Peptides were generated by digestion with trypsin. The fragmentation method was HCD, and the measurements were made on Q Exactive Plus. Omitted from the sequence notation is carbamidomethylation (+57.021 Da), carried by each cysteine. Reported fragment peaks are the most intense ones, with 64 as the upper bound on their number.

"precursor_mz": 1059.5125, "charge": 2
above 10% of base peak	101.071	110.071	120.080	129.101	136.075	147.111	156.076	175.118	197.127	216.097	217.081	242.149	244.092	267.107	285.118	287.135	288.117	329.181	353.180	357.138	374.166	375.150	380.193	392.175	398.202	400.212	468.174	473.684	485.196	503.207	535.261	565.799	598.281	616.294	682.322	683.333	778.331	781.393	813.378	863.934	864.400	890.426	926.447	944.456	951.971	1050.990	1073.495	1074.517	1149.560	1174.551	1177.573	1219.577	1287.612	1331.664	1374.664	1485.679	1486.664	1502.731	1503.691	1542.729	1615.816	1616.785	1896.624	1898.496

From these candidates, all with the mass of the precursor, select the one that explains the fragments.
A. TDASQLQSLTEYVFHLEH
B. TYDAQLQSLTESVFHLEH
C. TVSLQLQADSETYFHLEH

A, i.e. TDASQLQSLTEYVFHLEH. The matched b and y ions number 18 for A, 6 for B and 5 for C.

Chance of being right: 99%
Identified fragments:
156.076 y1
285.118 y2
398.202 y3
535.261 y4
682.322 y5
781.393 y6
1073.495 y8
1287.612 y10
1374.664 y11
1502.731 y12
1615.816 y13
217.081 b2
288.117 b3
375.150 b4
503.207 b5
616.294 b6
944.456 b9
1174.551 b11
267.107 y2-H2O
380.193 y3-H2O
1485.679 y12-NH3
863.934 y14-NH3 2+
357.138 b4-H2O
485.196 b5-H2O
598.281 b6-H2O
813.378 b8-H2O
926.447 b9-H2O
1050.990 precursor-NH3 2+
216.097 internal-SQ
242.149 internal-QL
287.135 internal-ASQ
329.181 internal-SQL
101.071 imm. Q
110.071 imm. H
120.080 imm. F
136.075 imm. Y